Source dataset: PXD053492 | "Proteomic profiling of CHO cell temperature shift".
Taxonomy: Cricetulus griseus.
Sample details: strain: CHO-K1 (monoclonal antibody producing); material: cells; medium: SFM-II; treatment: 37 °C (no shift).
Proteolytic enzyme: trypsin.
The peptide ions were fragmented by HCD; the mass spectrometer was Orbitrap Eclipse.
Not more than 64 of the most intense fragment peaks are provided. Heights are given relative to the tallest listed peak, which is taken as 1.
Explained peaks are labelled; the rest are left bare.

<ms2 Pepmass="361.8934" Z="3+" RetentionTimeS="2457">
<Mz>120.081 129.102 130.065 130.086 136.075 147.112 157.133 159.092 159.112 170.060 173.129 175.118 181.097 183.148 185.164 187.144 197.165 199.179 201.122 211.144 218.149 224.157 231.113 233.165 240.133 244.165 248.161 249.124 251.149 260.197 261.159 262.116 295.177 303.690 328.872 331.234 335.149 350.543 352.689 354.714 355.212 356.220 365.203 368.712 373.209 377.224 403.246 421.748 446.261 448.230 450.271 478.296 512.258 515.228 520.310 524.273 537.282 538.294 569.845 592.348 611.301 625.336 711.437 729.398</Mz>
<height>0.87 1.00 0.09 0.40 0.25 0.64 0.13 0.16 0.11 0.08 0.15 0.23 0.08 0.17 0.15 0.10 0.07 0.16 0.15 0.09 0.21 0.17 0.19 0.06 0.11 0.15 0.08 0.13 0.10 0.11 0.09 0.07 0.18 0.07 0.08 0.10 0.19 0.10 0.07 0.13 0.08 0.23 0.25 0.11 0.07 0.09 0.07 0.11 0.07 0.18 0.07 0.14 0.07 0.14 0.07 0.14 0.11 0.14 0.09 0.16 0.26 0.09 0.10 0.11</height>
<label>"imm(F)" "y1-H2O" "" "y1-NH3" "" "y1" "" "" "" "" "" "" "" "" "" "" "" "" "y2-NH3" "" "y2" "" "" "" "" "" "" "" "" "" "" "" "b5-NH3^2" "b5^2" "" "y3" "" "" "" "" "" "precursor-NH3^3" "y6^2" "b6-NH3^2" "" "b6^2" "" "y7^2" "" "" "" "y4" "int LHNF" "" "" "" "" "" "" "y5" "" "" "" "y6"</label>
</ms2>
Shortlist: {"KLLHNFLAK": "99%"}
Molecular formula: C52H86N14O11; Error: -1.5 ppm; Bonds covered: 7 of 8; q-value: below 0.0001; Precursor neutral mass: 1082.658 Da; Order not fixed by the main ion series: K1-L2